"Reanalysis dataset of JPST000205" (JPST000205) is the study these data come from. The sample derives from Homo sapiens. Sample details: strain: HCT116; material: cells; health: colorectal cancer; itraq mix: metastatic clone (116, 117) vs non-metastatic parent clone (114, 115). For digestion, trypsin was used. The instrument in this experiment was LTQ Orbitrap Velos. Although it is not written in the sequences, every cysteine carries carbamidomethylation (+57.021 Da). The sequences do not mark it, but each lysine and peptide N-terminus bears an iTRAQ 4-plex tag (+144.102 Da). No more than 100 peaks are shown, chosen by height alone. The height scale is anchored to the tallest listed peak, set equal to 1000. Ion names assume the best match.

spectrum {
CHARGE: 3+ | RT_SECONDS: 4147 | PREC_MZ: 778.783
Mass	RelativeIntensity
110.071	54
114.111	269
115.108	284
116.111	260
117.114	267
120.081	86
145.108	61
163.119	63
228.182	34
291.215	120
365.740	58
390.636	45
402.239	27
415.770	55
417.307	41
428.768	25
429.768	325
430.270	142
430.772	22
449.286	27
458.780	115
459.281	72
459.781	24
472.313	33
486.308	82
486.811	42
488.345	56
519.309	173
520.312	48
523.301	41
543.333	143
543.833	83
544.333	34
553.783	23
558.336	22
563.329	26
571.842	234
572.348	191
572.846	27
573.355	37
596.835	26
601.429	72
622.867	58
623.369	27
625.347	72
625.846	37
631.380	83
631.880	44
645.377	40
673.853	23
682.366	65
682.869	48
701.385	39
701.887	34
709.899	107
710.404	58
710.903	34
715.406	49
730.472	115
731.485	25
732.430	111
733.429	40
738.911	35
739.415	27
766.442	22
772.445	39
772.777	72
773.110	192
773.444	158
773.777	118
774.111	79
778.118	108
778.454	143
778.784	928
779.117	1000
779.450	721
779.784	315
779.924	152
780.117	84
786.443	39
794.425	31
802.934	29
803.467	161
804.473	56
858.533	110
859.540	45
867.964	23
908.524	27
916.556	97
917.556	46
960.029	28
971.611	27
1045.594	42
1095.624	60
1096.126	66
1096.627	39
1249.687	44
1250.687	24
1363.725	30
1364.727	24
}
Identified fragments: y1 at 291.22, y3 at 519.31, y5 at 732.43, y6 at 803.47, y6²⁺ at 402.24, y7 at 916.56, y7²⁺ at 458.78, y8 at 1045.59, y8²⁺ at 523.30, y9²⁺ at 596.84, y10 at 1249.69, y10²⁺ at 625.35, y11 at 1363.73, y11²⁺ at 682.37, y12²⁺ at 738.91, y13²⁺ at 802.93, b1 at 417.31, b2 at 488.35, b3 at 601.43, b4 at 730.47, b4²⁺ at 365.74, b5 at 858.53, b5²⁺ at 429.77, b6 at 971.61, b6²⁺ at 486.31, b7²⁺ at 543.33, b8²⁺ at 571.84, b9²⁺ at 645.38, b10²⁺ at 709.90, b11²⁺ at 766.44, b14²⁺ at 908.52, y5-NH3 at 715.41, y6-NH3 at 786.44, y11-NH3²⁺ at 673.85, y13-NH3²⁺ at 794.43, b8-NH3²⁺ at 563.33, b10-NH3²⁺ at 701.39, parent-H2O³⁺ at 772.78, parent-NH3³⁺ at 773.11, parent³⁺ at 778.78, imm. F at 120.08, reporter at 114.11, reporter at 115.11, reporter at 116.11, reporter at 117.11, b5²⁺ isotope at 430.27, b5²⁺ 2nd isotope at 430.77, y7²⁺ isotope at 459.28, y7²⁺ 2nd isotope at 459.78, b6²⁺ isotope at 486.81, y3 isotope at 520.31, b7²⁺ isotope at 543.83, b7²⁺ 2nd isotope at 544.33, b8²⁺ isotope at 572.35, b8²⁺ 2nd isotope at 572.85, y10²⁺ isotope at 625.85, y11²⁺ isotope at 682.87, b10-NH3²⁺ isotope at 701.89, b10²⁺ isotope at 710.40, b10²⁺ 2nd isotope at 710.90, y5 isotope at 733.43, y12²⁺ isotope at 739.42, parent-NH3³⁺ isotope at 773.44, parent-NH3³⁺ 2nd isotope at 773.78, parent-NH3³⁺ 3rd isotope at 774.11, parent³⁺ isotope at 779.12, parent³⁺ 2nd isotope at 779.45, parent³⁺ 3rd isotope at 779.78, y6 isotope at 804.47, b5 isotope at 859.54, y7 isotope at 917.56, y10 isotope at 1250.69, y11 isotope at 1364.73
Match: KALEQLNGFELAGRPMK
ID confidence: 0.99
Chemical formula: C96[13C]9H176N27[15N]3O27S | Explained intensity: 86% | Bond coverage: 14 of 16 | Protein: RNA-binding protein 39 (RBM39, Q14498) | Protein positions: 306-322 | Species: Homo sapiens | Measured neutral mass: 2333.327 Da | Order not fixed by the main ion series: G13-R14, P15-M16